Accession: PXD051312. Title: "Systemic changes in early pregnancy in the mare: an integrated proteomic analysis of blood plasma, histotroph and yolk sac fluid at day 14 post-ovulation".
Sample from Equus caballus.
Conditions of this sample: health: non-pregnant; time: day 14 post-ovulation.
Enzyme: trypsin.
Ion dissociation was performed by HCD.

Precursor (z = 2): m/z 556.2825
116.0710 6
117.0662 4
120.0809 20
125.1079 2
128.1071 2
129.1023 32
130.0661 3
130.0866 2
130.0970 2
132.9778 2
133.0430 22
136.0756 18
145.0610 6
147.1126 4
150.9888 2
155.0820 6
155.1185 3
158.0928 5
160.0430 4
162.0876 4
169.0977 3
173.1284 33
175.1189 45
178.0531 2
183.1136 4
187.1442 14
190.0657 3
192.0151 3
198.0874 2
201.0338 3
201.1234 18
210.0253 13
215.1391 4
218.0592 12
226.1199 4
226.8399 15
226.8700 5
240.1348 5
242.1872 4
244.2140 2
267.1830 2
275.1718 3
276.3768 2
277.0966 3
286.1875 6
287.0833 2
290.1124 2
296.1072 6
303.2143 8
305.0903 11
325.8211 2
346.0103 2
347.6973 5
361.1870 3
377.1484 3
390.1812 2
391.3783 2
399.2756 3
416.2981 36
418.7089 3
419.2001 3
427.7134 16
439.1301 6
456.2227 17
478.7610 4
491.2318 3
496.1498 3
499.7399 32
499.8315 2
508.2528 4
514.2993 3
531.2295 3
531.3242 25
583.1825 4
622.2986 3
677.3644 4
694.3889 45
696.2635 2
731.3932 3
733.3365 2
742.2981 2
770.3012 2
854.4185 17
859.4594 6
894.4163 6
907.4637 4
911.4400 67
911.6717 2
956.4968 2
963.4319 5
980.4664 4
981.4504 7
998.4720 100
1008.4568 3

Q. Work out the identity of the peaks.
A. 175.1189 [y1+ +R]; 303.2143 [y2+ +K]; 416.2981 [y3+ +L]; 531.3242 [y4+ +D]; 694.3889 [y5+ +Y]; 347.6973 [y5++]; 854.4185 [y6+ +C(+57.02)]; 427.7134 [y6++]; 911.4400 [y7+ +G]; 456.2227 [y7++]; 998.4720 [y8+ +S]; 499.7399 [y8++]; 201.1234 [b2+ +IS]; 696.2635 [b6+]; 158.0928 [y1-NH3+]; 286.1875 [y2-NH3+]; 399.2756 [y3-NH3+]; 514.2993 [y4-NH3+]; 677.3644 [y5-NH3+]; 418.7089 [y6-H2O++]; 419.2001 [y6-NH3++]; 894.4163 [y7-NH3+]; 980.4664 [y8-H2O+]; 981.4504 [y8-NH3+]; 183.1136 [b2-H2O+]; 240.1348 [b3-H2O+]; 173.1284 [a2+]; 117.0662 [internal SG-CO]; 145.0610 [internal SG]; 190.0657 [internal GC(+57.02)-CO]; 218.0592 [internal GC(+57.02)]; 242.1872 [internal LK]; 287.0833 [internal SGC(+57.02)-H2O]; 305.0903 [internal SGC(+57.02)]; 439.1301 [internal C(+57.02)YD]; 496.1498 [internal GC(+57.02)YD]; 133.0430 [C(cam) immonium]; 136.0756 [Y immonium]

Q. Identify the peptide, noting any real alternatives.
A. ISGC(+57.02)YDLKR
Match probability: 0.99
Alternative assignments: none close

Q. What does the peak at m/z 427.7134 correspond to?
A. The ion at m/z 427.7134 is y6++, corresponding to the last 6 residues (CYDLKR), charge 2+.